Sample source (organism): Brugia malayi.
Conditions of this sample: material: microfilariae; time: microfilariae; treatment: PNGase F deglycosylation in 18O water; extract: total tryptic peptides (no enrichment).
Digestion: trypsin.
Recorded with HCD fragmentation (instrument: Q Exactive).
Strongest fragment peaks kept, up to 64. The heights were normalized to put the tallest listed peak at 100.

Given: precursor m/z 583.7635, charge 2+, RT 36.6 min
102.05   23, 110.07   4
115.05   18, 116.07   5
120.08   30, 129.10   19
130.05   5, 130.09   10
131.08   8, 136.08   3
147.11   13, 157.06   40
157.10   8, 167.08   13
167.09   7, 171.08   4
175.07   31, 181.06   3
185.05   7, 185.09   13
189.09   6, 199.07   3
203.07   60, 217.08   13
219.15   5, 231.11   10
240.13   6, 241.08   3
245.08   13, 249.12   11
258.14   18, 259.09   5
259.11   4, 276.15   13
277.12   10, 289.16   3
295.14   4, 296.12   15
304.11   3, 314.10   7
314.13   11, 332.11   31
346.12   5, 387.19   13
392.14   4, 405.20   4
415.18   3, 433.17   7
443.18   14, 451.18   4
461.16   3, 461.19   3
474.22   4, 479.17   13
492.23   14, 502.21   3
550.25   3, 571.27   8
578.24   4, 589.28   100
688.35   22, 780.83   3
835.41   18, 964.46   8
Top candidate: SDEFVPSEEK (near certain, 99%)
PTMs: none
Elemental formula: C50H75N11O21
Theoretical neutral mass: 1165.5139 Da
Error: -1.2 ppm
Explained intensity: 82%
What each peak is: 589.28 is y5, 203.07 is b2, 175.07 is a2, 332.11 is b3, 120.08 is imm F, 102.05 is imm E, 688.35 is y6, 129.10 is y1-H2O, 258.14 is y2-H2O, 835.41 is y7, 296.12 is internal PSE-H2O, 443.18 is internal PSEE, 492.23 is y4, 147.11 is y1, 245.08 is internal DE, 479.17 is b4, 276.15 is y2, 387.19 is y3-H2O, 167.08 is internal PS-H2O, 217.08 is internal SE, 185.09 is internal PS, 249.12 is internal EF-CO, 314.13 is internal PSE, 277.12 is internal EF, 130.09 is y1-NH3, 157.10 is internal PS-CO, 964.46 is y8, 571.27 is y5-H2O, 314.10 is b3-H2O, 185.05 is b2-H2O, 189.09 is internal SE-CO, 346.12 is internal SEE, 259.09 is internal EE, 578.24 is b5, 405.20 is y3, 259.11 is internal EF-H2O, 451.18 is a4, 392.14 is internal DEF, 474.22 is y4-H2O, 295.14 is y5²⁺, 199.07 is internal SE-H2O, 461.16 is b4-H2O, 241.08 is internal EE-H2O, 304.11 is a3, 550.25 is a5